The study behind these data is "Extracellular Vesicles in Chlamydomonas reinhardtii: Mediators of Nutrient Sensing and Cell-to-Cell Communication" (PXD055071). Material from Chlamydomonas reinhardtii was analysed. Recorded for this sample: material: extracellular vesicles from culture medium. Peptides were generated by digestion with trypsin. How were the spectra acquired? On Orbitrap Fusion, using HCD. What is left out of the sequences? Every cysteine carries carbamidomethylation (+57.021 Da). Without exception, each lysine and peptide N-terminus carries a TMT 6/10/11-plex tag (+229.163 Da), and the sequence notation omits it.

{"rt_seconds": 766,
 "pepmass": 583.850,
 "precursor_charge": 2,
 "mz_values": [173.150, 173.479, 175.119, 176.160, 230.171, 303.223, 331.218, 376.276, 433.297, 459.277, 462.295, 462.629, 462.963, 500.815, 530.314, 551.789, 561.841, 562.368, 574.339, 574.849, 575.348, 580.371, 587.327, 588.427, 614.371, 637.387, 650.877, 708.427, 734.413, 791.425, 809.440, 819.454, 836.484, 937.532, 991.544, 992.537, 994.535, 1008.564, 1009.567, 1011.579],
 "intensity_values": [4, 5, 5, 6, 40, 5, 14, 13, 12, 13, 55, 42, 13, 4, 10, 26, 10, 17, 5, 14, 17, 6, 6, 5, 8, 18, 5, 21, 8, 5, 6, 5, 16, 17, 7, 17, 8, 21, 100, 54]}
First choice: TQAGFGK
Match confidence: firm
Calculated monoisotopic mass: 1165.6861 Da
Bonds covered: 6 of 6
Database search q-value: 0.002
From protein: Uncharacterized protein (CHLRE_07g321400v5, A0A2K3DJ22)
Position in protein: 253-259
Species: Chlamydomonas reinhardtii
Neutral mass: 1165.685 Da
Stretches of unproven order: none
What each peak is:
230.171,whole tag
303.223,a1
331.218,b1
376.276,y1
433.297,y2
459.277,b2
530.314,b3
574.849,precursor-H2O^2
575.348,precursor-H2O^2 13C
580.371,y3
637.387,y4
708.427,y5
791.425,b6
819.454,y6-NH3
836.484,y6